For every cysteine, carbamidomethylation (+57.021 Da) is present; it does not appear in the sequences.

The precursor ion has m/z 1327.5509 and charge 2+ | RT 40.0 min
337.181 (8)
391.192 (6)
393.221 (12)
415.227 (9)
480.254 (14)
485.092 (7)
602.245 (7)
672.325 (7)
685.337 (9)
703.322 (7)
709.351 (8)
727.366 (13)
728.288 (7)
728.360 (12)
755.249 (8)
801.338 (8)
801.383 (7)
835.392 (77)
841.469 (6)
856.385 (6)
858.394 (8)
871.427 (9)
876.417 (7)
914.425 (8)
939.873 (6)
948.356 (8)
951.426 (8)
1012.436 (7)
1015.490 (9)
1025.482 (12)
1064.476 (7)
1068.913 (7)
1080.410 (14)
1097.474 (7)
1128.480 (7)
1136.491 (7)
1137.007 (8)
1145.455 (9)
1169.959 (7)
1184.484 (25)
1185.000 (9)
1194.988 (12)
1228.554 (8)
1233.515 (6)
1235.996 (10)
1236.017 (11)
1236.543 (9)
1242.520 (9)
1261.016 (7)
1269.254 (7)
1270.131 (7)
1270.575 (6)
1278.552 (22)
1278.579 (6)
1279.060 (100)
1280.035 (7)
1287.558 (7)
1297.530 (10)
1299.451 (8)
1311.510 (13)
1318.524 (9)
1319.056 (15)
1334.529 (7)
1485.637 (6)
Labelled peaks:
y3+: 393.221
y4+: 480.254
b7-H2O+: 709.351
b7+: 727.366
y7+: 835.392
b9+: 871.427
b11-H2O+: 1097.474
y21++: 1184.484
b12+: 1228.554
prec-H3PO4++: 1278.552
y11+: 1311.510
prec-H2O++: 1318.524
prec-NH3++: 1319.056
Match: GQTPLTEGSEDLDGHS(+79.97)DPEESFAR
ID confidence: very likely, 90%
Next best: none close
From protein: Reticulophagy regulator 3 (RETREG3, Q86VR2)
Protein's organism: Homo sapiens
Precursor neutral mass: 2653.087 Da

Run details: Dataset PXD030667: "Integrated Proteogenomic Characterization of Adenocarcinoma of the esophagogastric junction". This one is from Homo sapiens. Proteins were cut into peptides with trypsin. The mass spectrometer was autoflex.